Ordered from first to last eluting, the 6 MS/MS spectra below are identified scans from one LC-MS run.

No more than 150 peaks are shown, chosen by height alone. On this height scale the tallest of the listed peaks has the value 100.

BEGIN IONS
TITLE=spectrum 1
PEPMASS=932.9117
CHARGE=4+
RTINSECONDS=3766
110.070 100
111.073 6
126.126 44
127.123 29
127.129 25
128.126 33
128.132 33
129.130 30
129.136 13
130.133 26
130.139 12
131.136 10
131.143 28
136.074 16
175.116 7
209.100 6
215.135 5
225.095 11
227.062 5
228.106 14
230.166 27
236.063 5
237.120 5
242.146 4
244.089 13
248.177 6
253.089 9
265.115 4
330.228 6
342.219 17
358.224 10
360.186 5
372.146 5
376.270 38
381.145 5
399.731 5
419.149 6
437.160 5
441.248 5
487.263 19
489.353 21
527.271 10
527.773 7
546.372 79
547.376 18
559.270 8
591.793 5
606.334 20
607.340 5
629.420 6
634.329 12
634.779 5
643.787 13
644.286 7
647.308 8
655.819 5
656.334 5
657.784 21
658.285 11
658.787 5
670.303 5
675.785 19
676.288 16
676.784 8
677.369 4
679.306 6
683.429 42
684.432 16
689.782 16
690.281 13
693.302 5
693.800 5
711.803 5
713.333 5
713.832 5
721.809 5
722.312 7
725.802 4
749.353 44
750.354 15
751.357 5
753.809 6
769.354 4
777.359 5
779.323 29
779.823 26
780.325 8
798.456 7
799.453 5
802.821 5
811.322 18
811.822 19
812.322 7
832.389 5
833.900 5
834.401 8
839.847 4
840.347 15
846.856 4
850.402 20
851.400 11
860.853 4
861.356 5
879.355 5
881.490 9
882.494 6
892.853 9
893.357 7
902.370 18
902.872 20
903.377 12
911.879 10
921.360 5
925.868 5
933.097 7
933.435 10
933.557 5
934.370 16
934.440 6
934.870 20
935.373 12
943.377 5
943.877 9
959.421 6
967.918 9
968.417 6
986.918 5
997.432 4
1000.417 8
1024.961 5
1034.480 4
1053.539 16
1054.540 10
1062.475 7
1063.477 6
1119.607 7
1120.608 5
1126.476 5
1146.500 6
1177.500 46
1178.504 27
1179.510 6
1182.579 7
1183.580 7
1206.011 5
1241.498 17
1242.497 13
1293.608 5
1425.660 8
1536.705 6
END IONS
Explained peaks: y1 +K(tmt) 376.27, y2 +L 489.35, y3 +G 546.37, y4 +H 683.43, y4²⁺ 342.22, y5 +D 798.46, y5²⁺ 399.73, y8²⁺ +GDM(ox) 559.27, b1 +(tmt)-Q 358.22, b2 +E 487.26, b3 +F 634.33, b4 +D 749.35, b5 +T 850.40, b6 +M(ox) 997.43, b7 +E 1126.48, b8 +D 1241.50, b9²⁺ +H 689.78, b11²⁺ +AG 753.81, b12²⁺ +D 811.32, b13²⁺ +Y 892.85, b14²⁺ +T 943.38, y6-CH4SO 881.49, y8-CH4SO 1053.54, y8-CH4SO²⁺ 527.27, y9-CH4SO 1182.58, y10-NH3²⁺ 679.31, y11-CH4SO 1425.66, b5-H2O 832.39, b6-CH4SO 933.44, b7-CH4SO 1062.48, b8-CH4SO 1177.50, b14-NH3²⁺ 934.87, a1 330.23, a3 606.33, int(HA) 209.10, int(TL) 215.14, int(DH-CO) 225.10, int(YT-CO) 237.12, int(LQ) 242.15, int(QD) 244.09, int(DH) 253.09, int(YT) 265.12, int(QDQ) 372.15, int(DHAG) 381.15, int(GDYT) 437.16, imm. H 110.07, imm. Y 136.07, intact tag 230.17, reporter 126.13, reporter 127.12, reporter 127.13, reporter 128.13, reporter 128.13, reporter 129.13, reporter 129.14, reporter 130.13, reporter 130.14, reporter 131.14, reporter 131.14, imm. H isotope 111.07, y8-CH4SO²⁺ isotope 527.77, y3 isotope 547.38, a3 isotope 607.34, y4 isotope 684.43, b9²⁺ isotope 690.28, b4 isotope 750.35, b4 2nd isotope 751.36, y5 isotope 799.45, b12²⁺ isotope 811.82, b12²⁺ 2nd isotope 812.32, b5 isotope 851.40, y6-CH4SO isotope 882.49, b13²⁺ isotope 893.36, b6-CH4SO isotope 934.44, b14-NH3²⁺ isotope 935.37, b14²⁺ isotope 943.88, y8-CH4SO isotope 1054.54, b7-CH4SO isotope 1063.48, b8-CH4SO isotope 1178.50, b8-CH4SO 2nd isotope 1179.51, y9-CH4SO isotope 1183.58, b8 isotope 1242.50
Assignment: (tmt)-QEFDTM(ox)EDHAGDYTLLQDQEGDM(ox)DHGLK(tmt), 0.99
Monoisotopic mass: 3727.6660 Da | Mass error: -12.9 ppm | Protein match: Microtubule-associated protein tau (Mapt, P10637) | Measured neutral mass: 3727.618 Da

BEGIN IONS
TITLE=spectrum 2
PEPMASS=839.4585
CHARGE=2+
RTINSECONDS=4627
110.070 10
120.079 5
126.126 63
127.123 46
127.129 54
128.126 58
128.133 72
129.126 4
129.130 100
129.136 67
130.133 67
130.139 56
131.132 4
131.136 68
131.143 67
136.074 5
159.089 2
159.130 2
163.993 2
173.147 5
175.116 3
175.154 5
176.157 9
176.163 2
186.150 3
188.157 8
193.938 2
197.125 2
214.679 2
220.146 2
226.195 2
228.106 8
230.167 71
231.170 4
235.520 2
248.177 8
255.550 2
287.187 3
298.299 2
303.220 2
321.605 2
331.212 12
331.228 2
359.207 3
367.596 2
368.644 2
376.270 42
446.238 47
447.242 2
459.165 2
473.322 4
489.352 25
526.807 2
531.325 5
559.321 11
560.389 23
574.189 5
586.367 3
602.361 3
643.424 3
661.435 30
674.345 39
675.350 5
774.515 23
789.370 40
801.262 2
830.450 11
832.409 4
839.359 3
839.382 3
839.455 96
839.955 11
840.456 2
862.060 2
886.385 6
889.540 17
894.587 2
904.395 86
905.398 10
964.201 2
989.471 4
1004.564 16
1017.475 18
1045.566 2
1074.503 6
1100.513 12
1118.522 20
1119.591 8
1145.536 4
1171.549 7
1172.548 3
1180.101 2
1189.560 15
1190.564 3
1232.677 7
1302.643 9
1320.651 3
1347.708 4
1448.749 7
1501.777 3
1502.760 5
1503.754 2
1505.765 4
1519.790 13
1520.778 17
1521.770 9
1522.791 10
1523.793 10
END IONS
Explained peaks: y1 +K(tmt) 376.27, y2 +L 489.35, y3 +A 560.39, y4 +T 661.44, y5 +I 774.52, y6 +D 889.54, y7 +D 1004.56, y8 +D 1119.59, y9 +L 1232.68, y10 +D 1347.71, b1 +(tmt)-T 331.21, b2 +D 446.24, b3 +L 559.32, b4 +D 674.35, b5 +D 789.37, b6 +D 904.40, b7 +I 1017.48, b8 +T 1118.52, b9 +A 1189.56, b10 +L 1302.64, y4-H2O 643.42, b6-H2O 886.39, b8-H2O 1100.51, b9-H2O 1171.55, a1 303.22, a3 531.33, precursor-H2O²⁺ 830.45, precursor²⁺ 839.46, int(DLDD) 459.17, intact tag 230.17, reporter 126.13, reporter 127.12, reporter 127.13, reporter 128.13, reporter 128.13, reporter 129.13, reporter 129.13, reporter 129.14, reporter 130.13, reporter 130.14, reporter 131.13, reporter 131.14, reporter 131.14, intact tag isotope 231.17, b2 isotope 447.24, b4 isotope 675.35, precursor²⁺ isotope 839.96, precursor²⁺ 2nd isotope 840.46, b6 isotope 905.40, b9-H2O isotope 1172.55, b9 isotope 1190.56
Assignment: (tmt)-TDLDDDITALK(tmt), 0.99
Monoisotopic mass: 1676.9238 Da | Mass error: -12.7 ppm | Protein match: Parafibromin (Cdc73, Q8JZM7) | Measured neutral mass: 1676.902 Da

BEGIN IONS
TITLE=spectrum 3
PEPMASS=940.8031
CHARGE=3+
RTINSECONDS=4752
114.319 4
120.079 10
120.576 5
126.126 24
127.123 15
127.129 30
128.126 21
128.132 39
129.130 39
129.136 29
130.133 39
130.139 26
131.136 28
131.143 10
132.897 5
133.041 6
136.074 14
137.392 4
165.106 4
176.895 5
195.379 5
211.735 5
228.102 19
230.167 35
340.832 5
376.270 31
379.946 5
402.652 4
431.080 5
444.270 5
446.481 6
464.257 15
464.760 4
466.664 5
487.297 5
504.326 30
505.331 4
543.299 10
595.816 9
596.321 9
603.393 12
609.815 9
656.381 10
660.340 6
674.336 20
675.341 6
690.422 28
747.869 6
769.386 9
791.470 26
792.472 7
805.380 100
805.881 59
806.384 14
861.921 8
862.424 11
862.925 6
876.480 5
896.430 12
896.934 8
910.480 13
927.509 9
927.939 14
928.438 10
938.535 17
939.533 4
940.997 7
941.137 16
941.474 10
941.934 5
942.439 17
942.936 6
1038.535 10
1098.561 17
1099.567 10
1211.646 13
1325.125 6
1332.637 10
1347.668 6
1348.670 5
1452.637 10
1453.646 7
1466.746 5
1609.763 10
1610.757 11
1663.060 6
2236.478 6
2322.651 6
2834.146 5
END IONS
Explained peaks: y1 +K(tmt) 376.27, y2 +Q 504.33, y3 +V 603.39, y4 +S 690.42, y5 +T 791.47, y6 +F 938.54, y7 +C(cam) 1098.56, y8 +I 1211.65, b4 543.30, b5 +L 656.38, b7 +RD 927.51, b7²⁺ 464.26, b10²⁺ +AGY 609.82, b11 +E 1347.67, b11²⁺ 674.34, b12²⁺ +F 747.87, b13 +D 1609.76, b13²⁺ 805.38, b14²⁺ +I 861.92, y2-NH3 487.30, b7-NH3 910.48, b9-NH3 1038.54, a3 444.27, imm. F 120.08, imm. C(cam) 133.04, imm. Y 136.07, intact tag 230.17, reporter 126.13, reporter 127.12, reporter 127.13, reporter 128.13, reporter 128.13, reporter 129.13, reporter 129.14, reporter 130.13, reporter 130.14, reporter 131.14, reporter 131.14, b7²⁺ isotope 464.76, y2 isotope 505.33, y5 isotope 792.47, b13²⁺ isotope 805.88, b13²⁺ 2nd isotope 806.38, b14²⁺ isotope 862.42, b14²⁺ 2nd isotope 862.93, y6 isotope 939.53, y7 isotope 1099.57, b11 isotope 1348.67, b13 isotope 1610.76
Assignment: (tmt)-GGQALRDAGYEFDIC(cam)FTSVQK(tmt), 0.99
Monoisotopic mass: 2819.4318 Da | Mass error: -15.7 ppm | Protein match: Phosphoglycerate mutase 1 (Pgam1, Q9DBJ1) | Measured neutral mass: 2819.387 Da

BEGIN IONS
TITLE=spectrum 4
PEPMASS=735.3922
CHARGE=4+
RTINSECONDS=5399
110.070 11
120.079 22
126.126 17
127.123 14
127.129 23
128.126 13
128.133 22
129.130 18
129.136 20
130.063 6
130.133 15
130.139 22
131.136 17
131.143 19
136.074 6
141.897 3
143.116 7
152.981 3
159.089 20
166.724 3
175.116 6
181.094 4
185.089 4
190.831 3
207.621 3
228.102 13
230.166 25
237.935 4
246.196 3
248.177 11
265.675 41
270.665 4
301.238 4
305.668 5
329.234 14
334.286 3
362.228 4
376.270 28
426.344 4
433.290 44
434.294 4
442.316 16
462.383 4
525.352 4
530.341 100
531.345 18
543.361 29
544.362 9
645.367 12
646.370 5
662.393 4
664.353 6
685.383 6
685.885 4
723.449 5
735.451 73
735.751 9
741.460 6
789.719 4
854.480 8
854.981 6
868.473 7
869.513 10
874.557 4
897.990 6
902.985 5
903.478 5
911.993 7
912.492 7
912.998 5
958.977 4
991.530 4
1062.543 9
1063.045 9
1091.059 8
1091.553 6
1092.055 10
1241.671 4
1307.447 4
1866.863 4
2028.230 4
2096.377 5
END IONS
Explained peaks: y1 +K(tmt) 376.27, y2 +G 433.29, y3 +P 530.34, y3²⁺ 265.68, y13²⁺ 868.47, y15²⁺ +VF 991.53, b1 +(tmt)-V 329.23, a1 301.24, imm. F 120.08, imm. Y 136.07, intact tag 230.17, reporter 126.13, reporter 127.12, reporter 127.13, reporter 128.13, reporter 128.13, reporter 129.13, reporter 129.14, reporter 130.13, reporter 130.14, reporter 131.14, reporter 131.14, y2 isotope 434.29, y3 isotope 531.35
Assignment: (tmt)-VEREDVVFLYLIEMDSQLPGK(tmt), 0.90
Monoisotopic mass: 2937.5927 Da | Mass error: -18.0 ppm | Protein match: Rabankyrin-5 (Ankfy1, Q810B6) | Measured neutral mass: 2937.540 Da

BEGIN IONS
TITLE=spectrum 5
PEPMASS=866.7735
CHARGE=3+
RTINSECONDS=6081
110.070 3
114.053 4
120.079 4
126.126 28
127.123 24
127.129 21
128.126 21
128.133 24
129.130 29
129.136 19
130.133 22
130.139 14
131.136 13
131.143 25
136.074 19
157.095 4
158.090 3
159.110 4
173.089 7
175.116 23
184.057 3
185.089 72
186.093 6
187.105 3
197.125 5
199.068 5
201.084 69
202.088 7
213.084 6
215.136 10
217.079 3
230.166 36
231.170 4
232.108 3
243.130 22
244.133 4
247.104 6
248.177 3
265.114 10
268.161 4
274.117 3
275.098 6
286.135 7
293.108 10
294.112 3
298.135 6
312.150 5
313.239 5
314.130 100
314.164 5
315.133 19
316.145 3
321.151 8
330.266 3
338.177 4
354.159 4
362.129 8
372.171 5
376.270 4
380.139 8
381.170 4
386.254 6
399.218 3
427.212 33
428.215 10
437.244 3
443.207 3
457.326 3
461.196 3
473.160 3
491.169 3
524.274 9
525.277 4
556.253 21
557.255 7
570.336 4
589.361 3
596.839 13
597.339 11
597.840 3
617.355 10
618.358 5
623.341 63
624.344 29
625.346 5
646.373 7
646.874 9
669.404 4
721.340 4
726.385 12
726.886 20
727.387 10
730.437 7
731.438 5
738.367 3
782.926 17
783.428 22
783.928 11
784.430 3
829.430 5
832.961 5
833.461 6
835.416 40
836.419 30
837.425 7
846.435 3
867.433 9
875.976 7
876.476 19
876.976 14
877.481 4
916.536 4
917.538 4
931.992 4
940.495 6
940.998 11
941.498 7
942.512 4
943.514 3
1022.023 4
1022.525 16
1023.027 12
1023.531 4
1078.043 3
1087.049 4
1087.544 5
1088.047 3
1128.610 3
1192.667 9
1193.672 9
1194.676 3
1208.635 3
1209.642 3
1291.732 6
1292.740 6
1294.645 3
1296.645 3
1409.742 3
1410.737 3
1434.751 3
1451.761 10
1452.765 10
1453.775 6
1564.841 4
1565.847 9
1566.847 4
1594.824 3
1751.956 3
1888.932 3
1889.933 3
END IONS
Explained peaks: y1 +R 175.12, y2 +Y 338.18, y3 +V 437.24, y4 +S 524.27, y5 +V 623.34, y6 +D 738.37, y7 +P 835.42, y8 +K(tmt) 1192.67, y8²⁺ 596.84, y9 +V 1291.73, y9²⁺ 646.37, y10 +C(cam) 1451.76, y10²⁺ 726.39, y11 +L 1564.84, y11²⁺ 782.93, y13²⁺ +SV 875.98, y14²⁺ +E 940.50, y15²⁺ +Y 1022.02, b1 +(ac)-A 114.05, b2 +A 185.09, b3 +E 314.13, b4 +L 427.21, b5 +E 556.25, y1-NH3 158.09, y2-NH3 321.15, y6-NH3 721.34, y16-NH3²⁺ 1078.04, a2 157.10, a3 286.14, a4 399.22, int(SV-CO) 159.11, int(AE-CO) 173.09, int(SV) 187.11, int(ES-H2O) 199.07, int(AE) 201.08, int(PD) 213.08, int(EL-CO) 215.14, int(ES) 217.08, int(EL) 243.13, int(EY-CO) 265.11, int(LC(cam)) 274.12, int(EY-H2O) 275.10, int(EY) 293.11, int(ESV-H2O) 298.14, int(PDV) 312.15, int(AEL) 314.16, int(ESV) 316.15, int(ELE-H2O) 354.16, int(YES-H2O) 362.13, int(ELE) 372.17, int(YES) 380.14, int(AELE) 443.21, int(VK(tmt)) 457.33, int(K(tmt)PD) 570.34, int(C(cam)VK(tmt)) 617.36, int(VK(tmt)PD) 669.40, int(LC(cam)VK(tmt)) 730.44, imm. Y 136.07, intact tag 230.17, reporter 126.13, reporter 127.12, reporter 127.13, reporter 128.13, reporter 128.13, reporter 129.13, reporter 129.14, reporter 130.13, reporter 130.14, reporter 131.14, reporter 131.14, b2 isotope 186.09, int(AE) isotope 202.09, intact tag isotope 231.17, int(EL) isotope 244.13, int(EY) isotope 294.11, b3 isotope 315.13, b4 isotope 428.22, y4 isotope 525.28, b5 isotope 557.26, y8²⁺ isotope 597.34, y8²⁺ 2nd isotope 597.84, int(C(cam)VK(tmt)) isotope 618.36, y5 isotope 624.34, y5 2nd isotope 625.35, y9²⁺ isotope 646.87, y10²⁺ isotope 726.89, y10²⁺ 2nd isotope 727.39, int(LC(cam)VK(tmt)) isotope 731.44, y11²⁺ isotope 783.43, y11²⁺ 2nd isotope 783.93, y11²⁺ 3rd isotope 784.43, y7 isotope 836.42, y7 2nd isotope 837.43, y14²⁺ isotope 941.00, y14²⁺ 2nd isotope 941.50, y8 isotope 1193.67, y8 2nd isotope 1194.68, y9 isotope 1292.74, y10 isotope 1452.77, y10 2nd isotope 1453.78
Assignment: (ac)-AAELEYESVLC(cam)VK(tmt)PDVSVYR, 0.99
Monoisotopic mass: 2597.3250 Da | Mass error: -10.1 ppm | Protein match: Adaptin ear-binding coat-associated protein 1 (Necap1, Q9CR95) | Measured neutral mass: 2597.299 Da

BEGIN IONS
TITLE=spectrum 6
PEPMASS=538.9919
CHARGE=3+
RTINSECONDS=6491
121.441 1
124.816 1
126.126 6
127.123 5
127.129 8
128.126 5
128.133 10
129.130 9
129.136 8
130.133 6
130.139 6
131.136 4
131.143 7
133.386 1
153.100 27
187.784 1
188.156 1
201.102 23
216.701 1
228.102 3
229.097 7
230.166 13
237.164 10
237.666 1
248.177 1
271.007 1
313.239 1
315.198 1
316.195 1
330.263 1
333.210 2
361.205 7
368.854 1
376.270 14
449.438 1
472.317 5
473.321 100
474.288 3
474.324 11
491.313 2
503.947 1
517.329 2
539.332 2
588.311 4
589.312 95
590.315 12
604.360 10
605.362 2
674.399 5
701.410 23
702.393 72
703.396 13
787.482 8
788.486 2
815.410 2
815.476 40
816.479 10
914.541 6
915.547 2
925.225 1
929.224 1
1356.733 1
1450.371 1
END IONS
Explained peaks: y1 +K(tmt) 376.27, y2 +P 473.32, y2²⁺ 237.16, y3 +M 604.36, y4 +P 701.41, b1 +(tmt)-M 361.21, b2 +L 474.29, b3 +D 589.31, b4 +L 702.39, b5 +L 815.48, b6 +V 914.54, a1 333.21, a4 674.40, a5 787.48, int(PM-CO) 201.10, int(PM) 229.10, intact tag 230.17, reporter 126.13, reporter 127.12, reporter 127.13, reporter 128.13, reporter 128.13, reporter 129.13, reporter 129.14, reporter 130.13, reporter 130.14, reporter 131.14, reporter 131.14, y2²⁺ isotope 237.67, y2 isotope 474.32, b3 isotope 590.32, y3 isotope 605.36, b4 isotope 703.40, a5 isotope 788.49, b5 isotope 816.48, b6 isotope 915.55
Assignment: (tmt)-MLDLLVPMPK(tmt), 0.90
Monoisotopic mass: 1613.9654 Da | Mass error: -7.2 ppm | Protein match: Voltage-dependent R-type calcium channel subunit alpha-1E (Cacna1e, Q61290) | Measured neutral mass: 1613.954 Da

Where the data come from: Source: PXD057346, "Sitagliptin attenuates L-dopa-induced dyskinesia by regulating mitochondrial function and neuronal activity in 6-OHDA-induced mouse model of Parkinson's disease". Source species: Mus musculus. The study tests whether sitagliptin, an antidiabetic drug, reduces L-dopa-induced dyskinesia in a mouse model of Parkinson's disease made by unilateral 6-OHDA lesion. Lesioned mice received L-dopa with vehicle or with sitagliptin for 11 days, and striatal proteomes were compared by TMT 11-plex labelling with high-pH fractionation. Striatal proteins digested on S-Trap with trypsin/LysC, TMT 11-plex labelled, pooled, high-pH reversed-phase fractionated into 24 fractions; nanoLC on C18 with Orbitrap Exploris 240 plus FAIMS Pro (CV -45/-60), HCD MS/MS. Experimental condition: run type: fraction series; material: striatum; mixed conditions: vehicle + L-dopa and sitagliptin + L-dopa; fraction: fraction 05. For digestion, trypsin was used. Spectra were recorded on Orbitrap Exploris 240 using HCD fragmentation.